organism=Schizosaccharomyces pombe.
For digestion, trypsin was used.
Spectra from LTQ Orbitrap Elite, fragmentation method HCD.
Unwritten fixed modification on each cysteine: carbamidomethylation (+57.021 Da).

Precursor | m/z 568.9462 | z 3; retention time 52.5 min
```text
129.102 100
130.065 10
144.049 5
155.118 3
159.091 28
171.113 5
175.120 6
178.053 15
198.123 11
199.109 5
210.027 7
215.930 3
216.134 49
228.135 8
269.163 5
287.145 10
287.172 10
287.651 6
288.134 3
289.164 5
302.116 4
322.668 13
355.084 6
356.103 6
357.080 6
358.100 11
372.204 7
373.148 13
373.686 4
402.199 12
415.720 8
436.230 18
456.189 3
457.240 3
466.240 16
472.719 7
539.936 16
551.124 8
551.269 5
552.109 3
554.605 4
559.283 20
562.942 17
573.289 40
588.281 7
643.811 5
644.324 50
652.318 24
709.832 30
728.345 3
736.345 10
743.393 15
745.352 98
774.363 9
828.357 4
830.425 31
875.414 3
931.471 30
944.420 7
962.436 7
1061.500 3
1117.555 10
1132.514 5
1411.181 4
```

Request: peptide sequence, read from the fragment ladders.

With a charge of 3+, the precursor at m/z 568.9462 amounts to 1703.817 Da as a neutral molecule.

The y series goes from the C-terminus, and its starting value is water plus a proton (19.018):
y1 175.120: +156.102 = R
y2 289.164: +114.044 = N
y3 436.230: +147.066 = F
y4 573.289: +137.059 = H
y5 644.324: +71.035 = A
y6 743.393: +99.069 = V
y7 830.425: +87.032 = S
y8 931.471: +101.046 = T
y9 1117.555: +186.084 = W
The last y ion falls 587.27 short of MH+, which corresponds to a gap of unknown composition

b fragments, read from the N-terminus, starting with one proton (1.007):
b2 216.134: +215.127 = tentatively K + S, order unknown
b3 287.172: +71.038 = A
b4 402.199: +115.027 = D
b5 588.281: +186.082 = W
b6 774.363: +186.082 = W
b7 875.414: +101.051 = T
b8 962.436: +87.022 = S
b9 1061.500: +99.064 = V

Together the steps give (215.127 Da)ADWWTSVAHFNR, with each open stretch written as its mass.

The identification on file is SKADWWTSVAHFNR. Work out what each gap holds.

- SK: calculated 215.127, observed 215.127
Calculated mass 1703.817 Da; observed 1703.817 Da.

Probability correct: 0.99
Fragment assignments:
* 175.120 = y1
* 289.164 = y2
* 436.230 = y3
* 573.289 = y4
* 287.145 = y4++
* 644.324 = y5
* 322.668 = y5++
* 743.393 = y6
* 372.204 = y6++
* 830.425 = y7
* 415.720 = y7++
* 931.471 = y8
* 466.240 = y8++
* 1117.555 = y9
* 559.283 = y9++
* 652.318 = y10++
* 709.832 = y11++
* 745.352 = y12++
* 539.936 = y13+++
* 216.134 = b2
* 287.172 = b3
* 402.199 = b4
* 588.281 = b5
* 774.363 = b6
* 875.414 = b7
* 962.436 = b8
* 1061.500 = b9
* 457.240 = y8-H2O++
* 643.811 = y10-NH3++
* 736.345 = y12-H2O++
* 198.123 = b2-H2O
* 199.109 = b2-NH3
* 269.163 = b3-H2O
* 944.420 = b8-H2O
* 472.719 = b8-H2O++
* 562.942 = prec-H2O+++
* 171.113 = internal-VA
* 288.134 = internal-WT
* 302.116 = internal-DW
* 373.148 = internal-ADW
* 159.091 = immonium W